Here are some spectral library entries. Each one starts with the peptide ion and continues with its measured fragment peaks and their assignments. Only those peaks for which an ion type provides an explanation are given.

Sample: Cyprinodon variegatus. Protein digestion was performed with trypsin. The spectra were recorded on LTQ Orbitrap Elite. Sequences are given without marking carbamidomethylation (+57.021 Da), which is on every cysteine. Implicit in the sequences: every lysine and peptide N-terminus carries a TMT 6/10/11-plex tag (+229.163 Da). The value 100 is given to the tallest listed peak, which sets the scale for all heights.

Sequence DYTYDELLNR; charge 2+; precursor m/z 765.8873
- 102.055 | 10 = E immonium,
- 112.087 | 12 = R-NH3 immonium,
- 136.076 | 37 = Y immonium,
- 158.092 | 13 = y1-NH3,
- 175.119 | 47 = y1,
- 230.170 | 54 = whole tag,
- 272.135 | 36 = y2-NH3,
- 345.197 | 62 = b1,
- 380.146 | 12 = internal-TYD,
- 402.247 | 17 = y3,
- 480.266 | 10 = a2,
- 508.260 | 18 = b2,
- 515.331 | 27 = y4,
- 591.297 | 9 = b3-H2O,
- 609.307 | 43 = b3,
- 644.373 | 59 = y5,
- 744.374 | 13 = a4,
- 759.396 | 18 = y6,
- 772.369 | 17 = b4,
- 887.399 | 97 = b5,
- 922.465 | 14 = y7,
- 1016.441 | 100 = b6,
- 1023.506 | 12 = y8,
- 1186.560 | 25 = y9
Posterior probability: 99%

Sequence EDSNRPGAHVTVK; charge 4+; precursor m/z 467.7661
- 110.071 | 43 = H immonium,
- 230.170 | 33 = whole tag,
- 331.218 | 3 = a1,
- 359.214 | 6 = b1,
- 376.276 | 35 = y1,
- 474.239 | 8 = b2,
- 475.344 | 22 = y2,
- 576.392 | 29 = y3,
- 675.461 | 4 = y4,
- 814.388 | 4 = b5-NH3,
- 831.415 | 9 = b5,
- 957.493 | 3 = a7,
- 985.488 | 10 = b7,
- 1028.533 | 100 = a8,
- 1056.519 | 49 = b8,
- 1165.591 | 86 = a9,
- 1193.585 | 29 = b9
Posterior probability: 99%

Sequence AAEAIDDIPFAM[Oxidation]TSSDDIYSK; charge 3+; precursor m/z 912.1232
- 217.134 | 15 = internal-PF-CO,
- 230.170 | 14 = whole tag,
- 245.129 | 9 = internal-PF,
- 301.208 | 7 = b1,
- 316.166 | 13 = internal-PFA,
- 344.250 | 3 = a2,
- 366.149 | 3 = internal-FAM[Oxidation],
- 372.244 | 4 = b2,
- 376.277 | 10 = y1,
- 463.309 | 12 = y2,
- 501.286 | 12 = b3,
- 572.324 | 32 = b4,
- 626.371 | 22 = y3,
- 685.409 | 7 = b5,
- 800.434 | 12 = b6,
- 854.473 | 6 = y5,
- 915.462 | 100 = b7,
- 1028.538 | 12 = b8,
- 1056.536 | 7 = y7
Posterior probability: 99%